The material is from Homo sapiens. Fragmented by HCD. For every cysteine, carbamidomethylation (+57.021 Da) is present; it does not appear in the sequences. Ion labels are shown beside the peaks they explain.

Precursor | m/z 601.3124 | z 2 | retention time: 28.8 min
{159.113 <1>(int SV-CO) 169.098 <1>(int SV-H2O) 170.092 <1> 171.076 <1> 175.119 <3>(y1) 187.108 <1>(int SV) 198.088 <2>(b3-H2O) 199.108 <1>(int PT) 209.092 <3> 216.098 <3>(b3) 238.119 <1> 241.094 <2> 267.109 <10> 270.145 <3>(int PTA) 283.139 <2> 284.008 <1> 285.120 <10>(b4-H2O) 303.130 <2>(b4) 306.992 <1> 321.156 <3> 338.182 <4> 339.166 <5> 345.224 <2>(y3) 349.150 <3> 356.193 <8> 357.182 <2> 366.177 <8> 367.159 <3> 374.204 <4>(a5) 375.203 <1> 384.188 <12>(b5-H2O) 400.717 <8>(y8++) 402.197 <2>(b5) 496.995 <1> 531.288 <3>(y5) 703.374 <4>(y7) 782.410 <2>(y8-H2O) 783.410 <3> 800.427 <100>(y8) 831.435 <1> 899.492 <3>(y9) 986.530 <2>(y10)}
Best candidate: GGTSVPTAGEAVR
ID confidence: 0.99
Molecular formula: C49H84N16O19 | Monoisotopic mass: 1200.6099 Da | Mass error: +0.3 ppm | Explained intensity: 73% | Precursor neutral mass: 1200.610 Da | Stretches of unproven order: G1-T3, T7-A8, G9-E10, A11-V12